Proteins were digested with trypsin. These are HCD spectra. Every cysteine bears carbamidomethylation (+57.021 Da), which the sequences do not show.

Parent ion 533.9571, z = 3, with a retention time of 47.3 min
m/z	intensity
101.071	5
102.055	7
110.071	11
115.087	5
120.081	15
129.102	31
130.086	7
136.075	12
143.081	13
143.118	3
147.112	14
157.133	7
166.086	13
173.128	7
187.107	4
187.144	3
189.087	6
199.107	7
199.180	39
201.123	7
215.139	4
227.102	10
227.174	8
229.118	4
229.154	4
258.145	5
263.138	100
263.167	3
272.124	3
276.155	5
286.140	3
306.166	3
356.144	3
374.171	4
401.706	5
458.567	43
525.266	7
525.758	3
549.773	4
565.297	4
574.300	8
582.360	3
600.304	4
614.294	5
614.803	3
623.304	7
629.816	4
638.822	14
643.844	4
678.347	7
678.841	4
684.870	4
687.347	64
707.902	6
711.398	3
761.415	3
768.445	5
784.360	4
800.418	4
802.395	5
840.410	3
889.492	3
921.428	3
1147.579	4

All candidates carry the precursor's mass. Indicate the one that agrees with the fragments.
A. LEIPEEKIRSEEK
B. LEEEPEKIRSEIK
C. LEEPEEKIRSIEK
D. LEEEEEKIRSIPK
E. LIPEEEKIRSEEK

Final answer: E, LIPEEEKIRSEEK. Tally of matched b and y ions: 5 for A, 1 for B, 2 for C, 2 for D and 7 for E.

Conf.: 0.99
Fragment annotation:
mz,ion
687.35,y11²⁺
458.57,y11³⁺
199.18,a2
129.10,y1-H2O
147.11,y1
638.82,y10²⁺
227.17,b2
574.30,y9²⁺
130.09,y1-NH3
678.35,y11-H2O²⁺
102.06,immonium E
258.15,y2-H2O
276.16,y2
629.82,y10-H2O²⁺
678.84,y11-NH3²⁺
565.30,y9-H2O²⁺
356.14,internal PEE
761.42,y6